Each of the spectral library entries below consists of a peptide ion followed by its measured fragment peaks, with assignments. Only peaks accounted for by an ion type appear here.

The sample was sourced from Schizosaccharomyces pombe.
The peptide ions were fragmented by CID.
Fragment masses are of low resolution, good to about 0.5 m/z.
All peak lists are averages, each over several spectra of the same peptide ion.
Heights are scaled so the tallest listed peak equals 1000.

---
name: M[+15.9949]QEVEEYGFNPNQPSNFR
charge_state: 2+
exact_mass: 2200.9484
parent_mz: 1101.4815
ms2:
  1698.80: 109  # y14
  1679.80: 16  # b14
  1583.60: 345  # b13 isotope
  1582.50: 532  # b13
  1565.80: 130  # b13-NH3
  1454.70: 74  # b12
  1440.70: 176  # y12
  1437.70: 86  # b12-NH3
  1277.70: 340  # y11
  1243.60: 426  # b10
  1129.40: 165  # b9
  1073.60: 543  # y9
  982.50: 47  # b8
  964.10: 83  # y16^2+
  960.60: 311  # y8 isotope
  959.50: 1000  # y8
  942.40: 130  # y8-NH3
  941.50: 16  # y8-H2O
  925.20: 148  # b7
  748.30: 165  # y6
  620.40: 995  # y5
Chance of being right: 99%